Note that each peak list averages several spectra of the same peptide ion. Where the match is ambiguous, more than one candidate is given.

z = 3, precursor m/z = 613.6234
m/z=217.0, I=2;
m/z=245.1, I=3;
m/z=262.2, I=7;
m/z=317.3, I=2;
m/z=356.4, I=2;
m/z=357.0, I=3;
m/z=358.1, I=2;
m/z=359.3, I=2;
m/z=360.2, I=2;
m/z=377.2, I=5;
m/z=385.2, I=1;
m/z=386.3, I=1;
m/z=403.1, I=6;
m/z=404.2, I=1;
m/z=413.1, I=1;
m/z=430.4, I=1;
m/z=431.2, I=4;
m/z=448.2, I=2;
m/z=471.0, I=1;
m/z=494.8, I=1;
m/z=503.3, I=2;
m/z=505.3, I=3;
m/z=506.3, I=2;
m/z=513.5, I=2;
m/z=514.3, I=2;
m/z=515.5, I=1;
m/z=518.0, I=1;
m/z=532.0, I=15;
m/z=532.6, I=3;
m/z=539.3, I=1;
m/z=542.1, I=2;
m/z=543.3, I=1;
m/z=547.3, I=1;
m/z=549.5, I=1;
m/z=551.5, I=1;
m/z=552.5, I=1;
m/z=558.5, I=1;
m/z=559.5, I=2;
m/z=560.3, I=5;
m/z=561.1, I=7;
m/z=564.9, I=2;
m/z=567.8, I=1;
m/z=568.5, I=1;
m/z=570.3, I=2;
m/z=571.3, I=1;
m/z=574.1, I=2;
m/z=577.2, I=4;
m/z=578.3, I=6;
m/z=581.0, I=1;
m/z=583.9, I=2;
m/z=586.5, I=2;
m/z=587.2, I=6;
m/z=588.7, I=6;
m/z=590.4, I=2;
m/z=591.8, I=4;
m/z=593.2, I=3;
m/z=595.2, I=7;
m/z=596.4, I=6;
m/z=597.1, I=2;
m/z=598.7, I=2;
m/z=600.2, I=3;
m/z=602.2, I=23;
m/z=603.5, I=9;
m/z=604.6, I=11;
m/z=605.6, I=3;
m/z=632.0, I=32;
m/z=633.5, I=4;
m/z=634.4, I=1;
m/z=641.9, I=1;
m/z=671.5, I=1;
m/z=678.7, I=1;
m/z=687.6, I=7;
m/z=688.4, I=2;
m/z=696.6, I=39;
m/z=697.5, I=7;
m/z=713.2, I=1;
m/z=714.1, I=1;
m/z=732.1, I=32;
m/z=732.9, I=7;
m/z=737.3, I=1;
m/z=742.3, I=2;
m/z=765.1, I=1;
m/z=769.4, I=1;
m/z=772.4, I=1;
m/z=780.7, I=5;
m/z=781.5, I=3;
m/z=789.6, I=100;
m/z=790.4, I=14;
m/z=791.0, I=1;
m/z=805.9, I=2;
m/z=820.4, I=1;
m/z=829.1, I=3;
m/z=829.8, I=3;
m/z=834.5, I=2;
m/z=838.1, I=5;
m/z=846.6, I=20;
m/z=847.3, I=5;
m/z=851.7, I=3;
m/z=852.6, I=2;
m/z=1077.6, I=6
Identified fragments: 505.3 y4+ | 633.5 y5+ +K | 532.0 y9++ | 632.0 y11++ +SL | 696.6 y12++ +E | 732.1 y13++ +A | 789.6 y14++ +D | 846.6 y15++ +N | 262.2 b2+ +FN | 377.2 b3+ +D | 577.2 b5+ +AE | 603.5 b11++ | 245.1 b2-NH3+ | 431.2 b4-NH3+ | 634.4 y5+ isotope
Proposed sequence: FNDAESLGQEDKPNFK
How sure: confident
Explained intensity: 52%; Bonds covered: 8 of 15; Protein match: RNA-binding protein rnp24 (rnp24, Q09100); Location: 317-332; Species: Schizosaccharomyces pombe; Order not fixed by the main ion series: S6-L7, G8-D11, P13-K16

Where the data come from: The sample was sourced from Schizosaccharomyces pombe. Fragmentation | CID. MS2 resolution: low (0.5 m/z tolerance).